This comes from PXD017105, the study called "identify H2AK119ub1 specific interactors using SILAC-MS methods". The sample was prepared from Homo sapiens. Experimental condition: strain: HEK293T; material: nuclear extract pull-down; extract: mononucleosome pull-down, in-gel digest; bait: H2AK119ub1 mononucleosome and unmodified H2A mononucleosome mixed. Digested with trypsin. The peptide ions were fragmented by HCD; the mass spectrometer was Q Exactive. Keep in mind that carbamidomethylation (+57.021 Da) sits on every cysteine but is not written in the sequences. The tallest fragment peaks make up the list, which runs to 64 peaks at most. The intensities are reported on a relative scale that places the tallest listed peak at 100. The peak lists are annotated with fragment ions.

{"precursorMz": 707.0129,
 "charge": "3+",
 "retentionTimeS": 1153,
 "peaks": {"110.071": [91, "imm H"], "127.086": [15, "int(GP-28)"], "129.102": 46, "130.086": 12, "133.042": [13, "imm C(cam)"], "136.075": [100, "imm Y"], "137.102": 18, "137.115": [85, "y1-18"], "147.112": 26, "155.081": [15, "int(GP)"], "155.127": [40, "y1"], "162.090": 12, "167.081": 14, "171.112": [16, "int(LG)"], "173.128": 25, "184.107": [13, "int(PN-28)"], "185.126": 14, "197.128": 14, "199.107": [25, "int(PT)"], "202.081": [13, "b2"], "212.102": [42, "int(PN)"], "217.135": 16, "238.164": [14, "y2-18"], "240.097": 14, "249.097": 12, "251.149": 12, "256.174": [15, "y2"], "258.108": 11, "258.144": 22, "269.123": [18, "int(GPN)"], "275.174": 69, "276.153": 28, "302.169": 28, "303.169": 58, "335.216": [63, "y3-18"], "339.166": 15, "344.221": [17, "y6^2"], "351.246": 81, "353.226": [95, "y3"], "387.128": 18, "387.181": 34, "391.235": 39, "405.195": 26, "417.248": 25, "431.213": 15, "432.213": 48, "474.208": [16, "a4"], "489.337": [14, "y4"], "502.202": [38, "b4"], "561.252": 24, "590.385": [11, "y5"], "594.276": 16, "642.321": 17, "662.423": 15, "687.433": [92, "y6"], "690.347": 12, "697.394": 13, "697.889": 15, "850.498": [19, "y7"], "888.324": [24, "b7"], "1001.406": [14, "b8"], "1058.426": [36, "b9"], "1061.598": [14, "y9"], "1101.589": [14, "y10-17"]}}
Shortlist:
- NSYHPECLGPNYPTK[+8.0142]PTK[+8.0142], probability 99%
Modifications: a heavy SILAC label on K15 and a heavy SILAC label on K18
Intensity explained: 53%
Cleavages seen: 12 of 17
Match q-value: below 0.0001
Species: Homo sapiens
Residues the ladder does not order: N1-S2, Y3-H4, P5-C7, P10-N11